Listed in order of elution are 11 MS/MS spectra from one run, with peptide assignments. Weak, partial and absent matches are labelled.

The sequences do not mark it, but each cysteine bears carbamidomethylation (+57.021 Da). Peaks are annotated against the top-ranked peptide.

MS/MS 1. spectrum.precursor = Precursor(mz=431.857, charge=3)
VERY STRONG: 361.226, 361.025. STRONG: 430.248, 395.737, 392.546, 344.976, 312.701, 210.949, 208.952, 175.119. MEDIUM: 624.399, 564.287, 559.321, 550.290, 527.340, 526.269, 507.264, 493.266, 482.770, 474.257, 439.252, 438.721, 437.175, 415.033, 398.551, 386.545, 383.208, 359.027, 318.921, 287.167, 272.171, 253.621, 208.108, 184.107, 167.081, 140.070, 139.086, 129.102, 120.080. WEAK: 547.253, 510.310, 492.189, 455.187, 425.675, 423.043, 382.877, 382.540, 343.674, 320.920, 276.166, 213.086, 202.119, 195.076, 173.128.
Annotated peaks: none made
Top hit: no confident match

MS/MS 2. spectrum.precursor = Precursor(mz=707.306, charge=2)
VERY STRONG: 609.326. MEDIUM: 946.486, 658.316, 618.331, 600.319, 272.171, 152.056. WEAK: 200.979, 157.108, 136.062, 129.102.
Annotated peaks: 272.171 is y2+, 600.319 is b5+, 157.108 is y1-H2O+, 658.316 is parent-H3PO4++
Top hit: RERAST(ph)S(ph)PPPR (very low, 30%) / RERAS(ph)TS(ph)PPPR (very low, 20%)
Positional isomers that this scan does not fully resolve.

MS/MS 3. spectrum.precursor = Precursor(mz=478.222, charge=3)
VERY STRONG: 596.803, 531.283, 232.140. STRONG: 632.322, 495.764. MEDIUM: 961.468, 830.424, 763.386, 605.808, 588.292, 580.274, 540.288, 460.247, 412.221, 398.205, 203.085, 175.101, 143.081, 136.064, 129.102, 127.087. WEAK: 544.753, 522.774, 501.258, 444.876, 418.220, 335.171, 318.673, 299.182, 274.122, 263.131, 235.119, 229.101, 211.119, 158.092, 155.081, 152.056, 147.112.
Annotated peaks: none made
Top hit: no peptide assigned

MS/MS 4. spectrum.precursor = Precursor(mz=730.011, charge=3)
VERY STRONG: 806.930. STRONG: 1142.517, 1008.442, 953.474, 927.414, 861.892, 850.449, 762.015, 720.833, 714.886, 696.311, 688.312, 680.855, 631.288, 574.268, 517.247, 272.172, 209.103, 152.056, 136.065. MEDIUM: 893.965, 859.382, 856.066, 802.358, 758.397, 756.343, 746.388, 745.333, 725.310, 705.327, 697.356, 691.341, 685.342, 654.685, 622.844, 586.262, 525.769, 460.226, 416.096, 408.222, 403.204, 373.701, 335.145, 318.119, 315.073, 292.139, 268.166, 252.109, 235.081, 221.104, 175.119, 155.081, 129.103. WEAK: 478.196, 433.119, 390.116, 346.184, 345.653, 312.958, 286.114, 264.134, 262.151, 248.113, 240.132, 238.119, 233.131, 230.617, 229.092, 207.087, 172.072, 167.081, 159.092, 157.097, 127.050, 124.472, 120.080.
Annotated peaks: 175.119 is y1+, 622.844 is y11++, 714.886 is y13++, 758.397 is y14++, 806.930 is y15++, 850.449 is y16++, 893.965 is y17++, 315.073 is b2+, 478.196 is b5-H3PO4+, 697.356 is parent-H3PO4+++, 120.080 is F immonium
Top hit: S(ph)FSSSPSPSPTPSPHRPSIR (fairly high, 85%)
Formula: C91H143N28O33P
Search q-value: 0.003
From protein: Zinc finger CCCH domain-containing protein 18 (ZC3H18, Q86VM9)

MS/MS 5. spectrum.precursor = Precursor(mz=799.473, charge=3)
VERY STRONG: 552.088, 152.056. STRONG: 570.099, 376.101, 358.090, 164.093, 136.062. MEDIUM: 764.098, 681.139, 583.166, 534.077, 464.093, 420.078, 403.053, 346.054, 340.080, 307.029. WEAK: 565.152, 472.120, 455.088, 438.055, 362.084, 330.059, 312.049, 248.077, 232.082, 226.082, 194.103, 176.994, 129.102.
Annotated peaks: none made
Top hit: unknown

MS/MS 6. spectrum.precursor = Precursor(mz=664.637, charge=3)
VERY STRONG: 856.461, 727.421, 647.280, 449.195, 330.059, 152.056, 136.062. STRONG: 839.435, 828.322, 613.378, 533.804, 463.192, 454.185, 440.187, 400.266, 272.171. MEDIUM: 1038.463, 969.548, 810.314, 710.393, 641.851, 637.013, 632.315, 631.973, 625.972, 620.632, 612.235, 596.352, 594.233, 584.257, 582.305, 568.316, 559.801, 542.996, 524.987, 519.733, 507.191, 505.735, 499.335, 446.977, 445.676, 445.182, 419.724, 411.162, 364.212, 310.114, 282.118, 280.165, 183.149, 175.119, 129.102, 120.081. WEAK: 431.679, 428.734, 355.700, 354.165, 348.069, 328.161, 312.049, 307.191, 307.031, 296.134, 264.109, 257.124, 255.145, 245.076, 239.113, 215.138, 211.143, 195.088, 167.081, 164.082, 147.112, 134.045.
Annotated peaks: none made
Top hit: no reliable match

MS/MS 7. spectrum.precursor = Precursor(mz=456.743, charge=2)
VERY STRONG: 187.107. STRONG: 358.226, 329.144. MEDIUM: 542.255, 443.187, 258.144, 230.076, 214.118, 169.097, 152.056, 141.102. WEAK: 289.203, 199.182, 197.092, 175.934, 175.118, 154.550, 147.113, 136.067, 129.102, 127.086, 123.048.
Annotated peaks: none made
Top hit: unassigned

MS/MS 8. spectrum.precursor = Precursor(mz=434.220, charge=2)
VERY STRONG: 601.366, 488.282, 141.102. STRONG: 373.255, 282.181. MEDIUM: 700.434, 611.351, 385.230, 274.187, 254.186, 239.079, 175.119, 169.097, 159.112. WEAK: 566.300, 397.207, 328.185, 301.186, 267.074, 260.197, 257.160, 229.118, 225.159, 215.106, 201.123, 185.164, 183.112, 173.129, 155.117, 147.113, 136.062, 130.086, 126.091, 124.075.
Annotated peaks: 147.113 is y1+, 260.197 is y2+, 488.282 is y4+, 601.366 is y5+, 301.186 is y5++, 700.434 is y6+, 267.074 is b2+, 130.086 is y1-NH3+, 169.097 is b2-H3PO4+, 282.181 is b3-H3PO4+, 239.079 is a2+, 385.230 is parent-H3PO4++
Top hit: S(ph)VLNNLK (medium, 65%) / S(ph)VLEAIR (very low, 20%)
The fragments do not clearly separate these candidates.

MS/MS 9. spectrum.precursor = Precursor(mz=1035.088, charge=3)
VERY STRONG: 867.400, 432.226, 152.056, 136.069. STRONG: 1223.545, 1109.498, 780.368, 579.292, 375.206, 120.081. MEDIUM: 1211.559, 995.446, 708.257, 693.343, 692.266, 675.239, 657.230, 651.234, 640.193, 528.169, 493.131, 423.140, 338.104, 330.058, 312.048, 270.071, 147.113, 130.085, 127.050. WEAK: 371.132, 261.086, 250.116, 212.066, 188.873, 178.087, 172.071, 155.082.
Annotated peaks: none made
Top hit: no confident match

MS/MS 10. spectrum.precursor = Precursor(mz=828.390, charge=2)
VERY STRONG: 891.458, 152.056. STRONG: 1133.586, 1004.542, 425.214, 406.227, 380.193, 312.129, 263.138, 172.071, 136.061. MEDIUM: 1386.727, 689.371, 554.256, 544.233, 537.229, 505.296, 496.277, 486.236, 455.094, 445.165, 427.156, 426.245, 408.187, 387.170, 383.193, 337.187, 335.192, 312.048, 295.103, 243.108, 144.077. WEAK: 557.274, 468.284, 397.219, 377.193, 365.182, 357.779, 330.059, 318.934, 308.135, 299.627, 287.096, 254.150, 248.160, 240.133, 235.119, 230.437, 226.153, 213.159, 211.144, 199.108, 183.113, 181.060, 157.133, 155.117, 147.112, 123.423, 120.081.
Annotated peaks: none made
Top hit: none found

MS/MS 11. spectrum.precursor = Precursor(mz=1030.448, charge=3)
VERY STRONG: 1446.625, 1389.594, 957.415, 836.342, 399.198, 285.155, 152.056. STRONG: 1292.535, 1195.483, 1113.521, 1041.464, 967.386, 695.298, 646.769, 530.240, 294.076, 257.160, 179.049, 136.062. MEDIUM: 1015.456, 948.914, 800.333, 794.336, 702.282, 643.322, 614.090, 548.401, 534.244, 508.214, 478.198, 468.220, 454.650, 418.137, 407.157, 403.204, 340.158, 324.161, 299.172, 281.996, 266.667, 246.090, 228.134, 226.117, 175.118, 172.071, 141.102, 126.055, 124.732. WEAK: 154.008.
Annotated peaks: none made
Top hit: unidentified

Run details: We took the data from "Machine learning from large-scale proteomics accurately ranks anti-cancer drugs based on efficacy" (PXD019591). The origin of the sample is Homo sapiens. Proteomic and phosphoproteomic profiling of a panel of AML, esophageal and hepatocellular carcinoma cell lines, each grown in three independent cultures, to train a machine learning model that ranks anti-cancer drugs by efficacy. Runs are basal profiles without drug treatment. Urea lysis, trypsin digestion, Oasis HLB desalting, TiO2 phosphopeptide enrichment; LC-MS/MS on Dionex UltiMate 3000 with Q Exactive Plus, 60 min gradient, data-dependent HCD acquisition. The protease used was trypsin. Spectrometer: Q Exactive Plus.